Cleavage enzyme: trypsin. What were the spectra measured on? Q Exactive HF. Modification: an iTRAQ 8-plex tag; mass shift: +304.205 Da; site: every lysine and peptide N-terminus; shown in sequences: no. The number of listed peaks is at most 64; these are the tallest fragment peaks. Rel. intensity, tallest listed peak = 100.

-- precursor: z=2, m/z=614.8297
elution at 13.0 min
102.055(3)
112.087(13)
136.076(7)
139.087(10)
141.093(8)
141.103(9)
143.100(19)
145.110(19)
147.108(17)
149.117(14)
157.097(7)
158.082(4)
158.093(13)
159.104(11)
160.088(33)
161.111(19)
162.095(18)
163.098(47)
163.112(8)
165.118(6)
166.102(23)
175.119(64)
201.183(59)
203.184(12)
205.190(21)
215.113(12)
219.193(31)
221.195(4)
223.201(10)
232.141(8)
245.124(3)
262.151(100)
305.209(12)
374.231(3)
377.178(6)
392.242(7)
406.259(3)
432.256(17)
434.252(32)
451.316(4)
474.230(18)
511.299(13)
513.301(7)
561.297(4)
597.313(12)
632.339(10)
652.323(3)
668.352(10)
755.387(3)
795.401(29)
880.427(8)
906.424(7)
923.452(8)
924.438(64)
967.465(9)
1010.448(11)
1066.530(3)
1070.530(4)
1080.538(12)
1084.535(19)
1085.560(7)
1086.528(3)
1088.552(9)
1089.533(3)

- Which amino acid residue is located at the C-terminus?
  That is arginine (R).

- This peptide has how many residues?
  A total of 8 residues.

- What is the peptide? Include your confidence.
  - EYAETVGR (99%)

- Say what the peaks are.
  {"y1": 175.12, "b1": 434.25, "y7": 795.40, "y4": 432.26, "y1-NH3": 158.09, "imm. R-NH3": 112.09, "y2-NH3": 215.11, "b2": 597.31, "y6": 632.34, "b3": 668.35, "b5-H2O": 880.43, "y2": 232.14, "imm. Y": 136.08, "y5": 561.30, "imm. E": 102.06, "a1": 406.26}

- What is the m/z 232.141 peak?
  The m/z 232.141 peak is y2, meaning the last 2 residues (GR), charge 1+.

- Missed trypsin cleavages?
  No.

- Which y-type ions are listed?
  y1, y2, y4, y5, y6 and y7.

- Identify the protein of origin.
  Nuclear receptor coactivator 5 (A0A3Q1EL32), residues 271 to 278.